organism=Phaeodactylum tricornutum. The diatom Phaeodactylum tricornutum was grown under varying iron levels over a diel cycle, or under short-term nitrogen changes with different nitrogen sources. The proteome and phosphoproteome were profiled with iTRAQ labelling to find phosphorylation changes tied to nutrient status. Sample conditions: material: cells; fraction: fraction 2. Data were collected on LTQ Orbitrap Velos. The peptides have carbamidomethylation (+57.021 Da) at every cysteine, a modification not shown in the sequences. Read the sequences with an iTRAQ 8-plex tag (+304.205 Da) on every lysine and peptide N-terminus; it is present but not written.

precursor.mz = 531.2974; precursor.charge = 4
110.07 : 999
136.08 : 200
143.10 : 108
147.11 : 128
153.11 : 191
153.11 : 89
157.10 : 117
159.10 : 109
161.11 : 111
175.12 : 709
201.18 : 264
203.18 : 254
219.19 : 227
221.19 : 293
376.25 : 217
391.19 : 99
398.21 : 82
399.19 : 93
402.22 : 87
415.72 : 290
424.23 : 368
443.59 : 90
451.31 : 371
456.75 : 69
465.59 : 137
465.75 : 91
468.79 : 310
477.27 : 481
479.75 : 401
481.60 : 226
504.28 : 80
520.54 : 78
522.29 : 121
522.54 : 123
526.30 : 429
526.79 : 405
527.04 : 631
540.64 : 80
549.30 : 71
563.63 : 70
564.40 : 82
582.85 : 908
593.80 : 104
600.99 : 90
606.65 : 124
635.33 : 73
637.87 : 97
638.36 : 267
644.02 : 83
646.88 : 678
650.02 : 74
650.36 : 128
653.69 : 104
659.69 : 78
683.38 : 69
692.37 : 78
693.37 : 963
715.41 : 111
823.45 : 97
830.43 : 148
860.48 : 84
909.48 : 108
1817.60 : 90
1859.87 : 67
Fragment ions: y1 +R = 175.12; y3 +TD = 391.19; y4 +L = 504.28; y5(2+) +K = 468.79; y6(2+) +D = 526.30; y7(2+) +L = 582.85; y8(2+) +Q = 646.88; y9(2+) +H = 715.41; y9(3+) = 477.27; y11(2+) +TD = 823.45; y11(3+) = 549.30; b1 +A = 376.25; b4 +TTD = 693.37; b5 +H = 830.43; b5(2+) = 415.72; b6(2+) +Q = 479.75; b8(2+) +LD = 593.80; b12(3+) = 650.02; y8-H2O(2+) = 637.87; y8-NH3(2+) = 638.36; p-H2O(4+) = 526.79; p-NH3(4+) = 527.04; Imm-H = 110.07; b12(3+) isotope = 650.36
Peptide candidates:
1) ATTDHQLDKLTDR [high, 99%]
PTMs: only the fixed ones | Monoisotopic mass: 2121.1640 Da | Residues the ladder does not order: T3-D4, T11-D12